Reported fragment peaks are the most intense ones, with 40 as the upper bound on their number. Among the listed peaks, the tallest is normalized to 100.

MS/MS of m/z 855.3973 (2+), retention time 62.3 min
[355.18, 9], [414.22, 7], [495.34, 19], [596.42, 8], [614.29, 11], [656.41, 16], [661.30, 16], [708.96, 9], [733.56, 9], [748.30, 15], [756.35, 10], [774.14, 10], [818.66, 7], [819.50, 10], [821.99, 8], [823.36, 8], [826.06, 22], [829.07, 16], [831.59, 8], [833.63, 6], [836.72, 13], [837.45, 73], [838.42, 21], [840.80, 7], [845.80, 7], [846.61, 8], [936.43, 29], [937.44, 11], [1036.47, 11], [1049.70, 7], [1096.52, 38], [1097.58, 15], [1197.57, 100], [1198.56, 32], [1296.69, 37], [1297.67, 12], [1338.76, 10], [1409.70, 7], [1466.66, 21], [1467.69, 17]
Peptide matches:
- GGSVLVTC[Carbamidomethyl]STSC[Propionamide]DQPK: moderate, 75%
Measured neutral mass: 1708.780 Da
Ions assigned: 355.18 y3-NH3+, 414.22 b5+, 495.34 b6-H2O+, 596.42 b7-H2O+, 614.29 b7+, 661.30 y5+, 748.30 y6+, 756.35 b8-H2O+, 831.59 y7-H2O+, 833.63 a9+, 846.61 precursor-H2O++, 936.43 y8+, 937.44 y8+ iso1, 1049.70 b11+, 1096.52 y9+, 1097.58 y9+ iso1, 1197.57 y10+, 1198.56 y10+ iso1, 1296.69 y11+, 1297.67 y11+ iso1, 1338.76 b13+, 1409.70 y12+, 1466.66 b14+, 1467.69 b14+ iso1

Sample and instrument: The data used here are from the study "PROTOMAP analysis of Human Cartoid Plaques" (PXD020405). Sample: Homo sapiens. The study compares the proteome of ruptured (ulcerated) regions of human carotid atherosclerotic plaques with stable plaque tissue from the same specimens, using the PROTOMAP approach. Sample conditions: material: carotid atherosclerotic plaque tissue; clinical group: carotid atherosclerosis; method: SDS-PAGE in-gel tryptic digest, label-free LC-MS/MS; fraction: gel band 5. Enzyme used for proteolysis: trypsin. Note that fragmentation was by CID. Low-resolution MS/MS; allow 0.5 m/z on fragment masses.